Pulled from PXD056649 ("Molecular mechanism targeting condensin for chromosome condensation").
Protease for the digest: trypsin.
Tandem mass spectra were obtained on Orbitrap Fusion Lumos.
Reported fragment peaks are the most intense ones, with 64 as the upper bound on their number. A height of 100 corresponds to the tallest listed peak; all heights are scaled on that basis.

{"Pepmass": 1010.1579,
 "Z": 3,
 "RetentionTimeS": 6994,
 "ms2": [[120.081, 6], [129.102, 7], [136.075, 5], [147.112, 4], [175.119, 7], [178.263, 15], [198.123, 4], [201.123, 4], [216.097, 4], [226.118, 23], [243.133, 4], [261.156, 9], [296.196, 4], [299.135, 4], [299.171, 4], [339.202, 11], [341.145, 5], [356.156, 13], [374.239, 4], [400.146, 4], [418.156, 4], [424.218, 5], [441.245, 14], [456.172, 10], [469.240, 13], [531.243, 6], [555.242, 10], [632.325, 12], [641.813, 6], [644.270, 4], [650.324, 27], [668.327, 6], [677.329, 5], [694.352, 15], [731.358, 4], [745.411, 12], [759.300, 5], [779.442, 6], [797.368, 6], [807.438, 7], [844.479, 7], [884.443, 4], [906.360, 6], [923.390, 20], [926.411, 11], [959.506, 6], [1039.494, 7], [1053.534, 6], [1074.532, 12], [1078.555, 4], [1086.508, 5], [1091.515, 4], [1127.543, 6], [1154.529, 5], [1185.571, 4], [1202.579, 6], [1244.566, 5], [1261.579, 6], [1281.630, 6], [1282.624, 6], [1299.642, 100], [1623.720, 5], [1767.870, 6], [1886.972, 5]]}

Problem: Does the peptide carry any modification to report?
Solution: No, there is none to report.

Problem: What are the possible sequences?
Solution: SDSQLMNFPQLPSNGIPQDDVIEELNK
Confidence: near certain
Competing matches: none close

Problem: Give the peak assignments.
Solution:
ion	m/z
imm(F)	120.08
y1-H2O	129.10
y1	147.11
int(PQ-CO)	198.12
int(SQ)	216.10
int(PQ)	226.12
int(IE)	243.13
y2	261.16
int(PSN)	299.14
int(PQL)	339.20
int(PQD)	341.15
int(PSNG)	356.16
y3	374.24
b4-H2O	400.15
b4	418.16
int(PQDD)	456.17
int(PSNGI)	469.24
b5	531.24
int(PQDDV)	555.24
y5	632.33
y11-NH3^2	641.81
b6-H2O	644.27
y11^2	650.32
int(PQDDVI)	668.33
y6	745.41
b7-NH3	759.30
y7	844.48
y16^2	884.44
b8-NH3	906.36
b8	923.39
y8	959.51
y19^2	1053.53
y9	1074.53
y10-NH3	1185.57
y10	1202.58
b11-NH3	1244.57
b11	1261.58
y11-H2O	1281.63
y11-NH3	1282.62
y11	1299.64
y16	1767.87